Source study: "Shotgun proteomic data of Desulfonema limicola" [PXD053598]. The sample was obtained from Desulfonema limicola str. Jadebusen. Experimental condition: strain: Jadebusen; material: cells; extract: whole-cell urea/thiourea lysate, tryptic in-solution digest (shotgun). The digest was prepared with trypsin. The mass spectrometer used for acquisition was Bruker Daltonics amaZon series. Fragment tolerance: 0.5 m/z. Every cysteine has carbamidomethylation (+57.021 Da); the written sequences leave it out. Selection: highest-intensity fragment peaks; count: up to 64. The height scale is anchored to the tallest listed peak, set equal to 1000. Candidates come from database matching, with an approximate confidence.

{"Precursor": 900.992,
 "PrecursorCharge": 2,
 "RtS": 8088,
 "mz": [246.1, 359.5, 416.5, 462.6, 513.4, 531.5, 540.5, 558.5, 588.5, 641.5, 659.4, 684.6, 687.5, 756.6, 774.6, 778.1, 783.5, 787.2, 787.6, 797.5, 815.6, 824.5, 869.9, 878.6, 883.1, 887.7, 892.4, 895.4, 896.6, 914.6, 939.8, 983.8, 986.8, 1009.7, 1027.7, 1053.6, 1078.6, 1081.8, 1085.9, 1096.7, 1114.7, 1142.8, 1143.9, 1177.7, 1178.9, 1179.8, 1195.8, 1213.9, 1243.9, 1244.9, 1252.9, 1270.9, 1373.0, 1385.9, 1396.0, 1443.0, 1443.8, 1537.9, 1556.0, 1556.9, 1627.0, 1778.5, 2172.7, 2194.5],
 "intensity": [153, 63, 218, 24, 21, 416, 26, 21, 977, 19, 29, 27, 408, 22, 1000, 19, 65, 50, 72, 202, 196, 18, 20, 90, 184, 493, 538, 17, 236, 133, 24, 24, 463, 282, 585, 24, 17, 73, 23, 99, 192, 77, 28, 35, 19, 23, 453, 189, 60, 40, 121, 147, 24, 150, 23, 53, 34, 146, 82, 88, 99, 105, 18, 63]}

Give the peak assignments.
y2 +AR 246.1 | y3 +I 359.5 | y4 +G 416.5 | y5 +D 531.5 | y6 +G 588.5 | y7 +V 687.5 | y8 +S 774.6 | y9 +L 887.7 | y10 +V 986.8 | y11 +V 1085.9 | y12 +G 1142.8 | y13 +T 1243.9 | y14 +E 1373.0 | y16(2+) +LS 787.2 | b5 558.5 | b6 +T 659.4 | b8 +GV 815.6 | b9 +V 914.6 | b10 +L 1027.7 | b11 +S 1114.7 | b12 +V 1213.9 | b13 +G 1270.9 | b14 +D 1385.9 | b16 +GI 1556.0 | b17 +A 1627.0 | y5-18 513.4 | y8-18 756.6 | b5-18 540.5 | b6-18 641.5 | b8-18 797.5 | b9-18 896.6 | b10-18 1009.7 | b11-18 1096.7 | b12-18 1195.8 | b13-18 1252.9 | b16-18 1537.9 | a8 787.6 | p-18(2+) 892.4 | y12+i 1143.9 | y13+i 1244.9 | b16+i 1556.9

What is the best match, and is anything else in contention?
1) VELSETGVVLSVGDGIAR (99%)

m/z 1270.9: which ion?
For m/z 1270.9, the assignment is b13: the first 13 residues (VELSETGVVLSVG), charge 1+.

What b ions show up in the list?
b5, b6, b8, b9, b10, b11, b12, b13, b14, b16 and b17.

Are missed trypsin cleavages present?
The peptide contains none.